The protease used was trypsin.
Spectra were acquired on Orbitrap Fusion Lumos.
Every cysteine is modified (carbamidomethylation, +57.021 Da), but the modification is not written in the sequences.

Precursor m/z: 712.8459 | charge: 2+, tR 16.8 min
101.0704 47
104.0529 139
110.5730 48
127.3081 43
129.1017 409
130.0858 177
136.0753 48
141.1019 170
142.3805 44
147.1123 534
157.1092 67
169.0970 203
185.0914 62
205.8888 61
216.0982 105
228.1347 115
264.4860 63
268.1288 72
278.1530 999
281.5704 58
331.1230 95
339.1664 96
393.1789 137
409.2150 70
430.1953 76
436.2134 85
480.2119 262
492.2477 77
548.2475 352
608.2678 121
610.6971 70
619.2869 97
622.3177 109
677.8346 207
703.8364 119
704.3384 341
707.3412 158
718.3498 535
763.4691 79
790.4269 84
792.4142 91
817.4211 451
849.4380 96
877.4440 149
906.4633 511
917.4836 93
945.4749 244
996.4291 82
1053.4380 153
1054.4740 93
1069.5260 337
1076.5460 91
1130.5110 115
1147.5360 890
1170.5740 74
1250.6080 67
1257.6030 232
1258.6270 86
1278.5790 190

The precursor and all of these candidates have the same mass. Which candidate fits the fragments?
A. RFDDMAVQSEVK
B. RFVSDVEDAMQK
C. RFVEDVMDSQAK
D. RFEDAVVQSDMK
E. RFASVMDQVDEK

D; RFEDAVVQSDMK. Matching the b and y ions to the spectrum gives 2 for A, 2 for B, 2 for C, 15 for D and 2 for E.

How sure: 0.99
Ion assignments:
- y2+, 278.1530
- b10+, 1147.5360
- b6+, 718.3498
- y1+, 147.1123
- b7+, 817.4211
- y1-H2O+, 129.1017
- b4+, 548.2475
- precursor-NH3++, 704.3384
- y4+, 480.2119
- b8+, 945.4749
- b11+, 1278.5790
- y1-NH3+, 130.0858
- y6+, 707.3412
- y8+, 877.4440
- M immonium, 104.0529
- y3+, 393.1789
- y5+, 608.2678
- precursor-H2O++, 703.8364
- internal VQ, 228.1347
- b10-NH3+, 1130.5110
- internal QS, 216.0982
- b5+, 619.2869
- internal QSD, 331.1230
- a8+, 917.4836
- internal VQSD, 430.1953
- b7++, 409.2150
- Q immonium, 101.0704
Apparently also in the isolation window: APSTYGGGLSVSSSR (2+), giving b2+ 169.0970, y4+ 436.2134, y6+ 622.3177, y9+ 849.4380, y10+ 906.4633, y11+ 1069.5260, y12+ 1170.5740, y13+ 1257.6030